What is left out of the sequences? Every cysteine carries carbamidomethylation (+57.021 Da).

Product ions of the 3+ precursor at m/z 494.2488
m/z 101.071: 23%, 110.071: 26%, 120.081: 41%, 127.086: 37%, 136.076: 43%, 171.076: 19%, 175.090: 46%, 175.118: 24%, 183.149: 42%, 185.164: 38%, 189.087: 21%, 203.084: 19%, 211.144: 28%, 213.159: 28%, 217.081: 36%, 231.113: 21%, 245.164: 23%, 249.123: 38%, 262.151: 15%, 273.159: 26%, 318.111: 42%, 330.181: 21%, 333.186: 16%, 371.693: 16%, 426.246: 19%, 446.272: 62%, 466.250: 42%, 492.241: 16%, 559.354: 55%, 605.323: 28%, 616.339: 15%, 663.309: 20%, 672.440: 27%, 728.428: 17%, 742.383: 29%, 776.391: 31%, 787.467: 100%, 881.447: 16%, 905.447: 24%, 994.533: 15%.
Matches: {"TDVLFYHLTESR": 0.90}
Modified residues: none
Molecular formula: C67H101N17O21
Monoisotopic mass: 1479.7358 Da
Precursor mass error: -7.6 ppm
Neutral mass: 1479.725 Da
Residues the ladder does not order: T1-D2, V3-F5, T9-E10
Fragment matches:
Y immonium: 136.076
F immonium: 120.081
b2: 217.081
y6: 742.383
y5: 605.323
H immonium: 110.071
y7: 905.447
y1: 175.118
a2: 189.087
y4: 492.241
y6²⁺: 371.693
y2: 262.151

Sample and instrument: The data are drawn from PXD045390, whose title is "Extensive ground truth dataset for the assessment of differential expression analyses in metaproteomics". The sample was digested using trypsin. Precursors were fragmented using HCD; instrument: Orbitrap Exploris 480.